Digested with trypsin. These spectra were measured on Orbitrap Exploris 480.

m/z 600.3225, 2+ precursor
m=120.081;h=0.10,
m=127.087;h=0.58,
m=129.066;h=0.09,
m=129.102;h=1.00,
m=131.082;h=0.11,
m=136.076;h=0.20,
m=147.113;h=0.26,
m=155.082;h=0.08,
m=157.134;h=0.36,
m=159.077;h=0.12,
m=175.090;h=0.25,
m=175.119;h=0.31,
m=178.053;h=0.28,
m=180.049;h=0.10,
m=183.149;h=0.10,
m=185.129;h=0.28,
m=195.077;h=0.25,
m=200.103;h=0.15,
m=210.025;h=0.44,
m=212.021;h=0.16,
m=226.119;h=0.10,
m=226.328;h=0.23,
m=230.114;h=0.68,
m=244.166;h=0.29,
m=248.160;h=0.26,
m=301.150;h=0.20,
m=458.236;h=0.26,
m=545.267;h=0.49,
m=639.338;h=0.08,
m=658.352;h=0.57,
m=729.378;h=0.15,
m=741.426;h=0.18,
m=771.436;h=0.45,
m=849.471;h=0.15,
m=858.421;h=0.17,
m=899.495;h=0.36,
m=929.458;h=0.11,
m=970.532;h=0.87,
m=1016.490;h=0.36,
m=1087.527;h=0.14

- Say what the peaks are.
  175.12: y1, 230.11: b2, 301.15: b3, 458.24: y4, 545.27: y5, 658.35: y6, 771.44: y7, 899.50: y8, 970.53: y9

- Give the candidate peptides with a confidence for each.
  TQAQLLSPGER [99%]

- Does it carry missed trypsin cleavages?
  No missed cleavages.

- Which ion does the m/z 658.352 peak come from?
  The signal at m/z 658.352 is annotated y6: the last 6 residues (LSPGER), charge 1+.

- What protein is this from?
  DNA damage inducible 1 homolog 2 (Ddi2, A0A8I5Y0Y2), residues 115 to 125.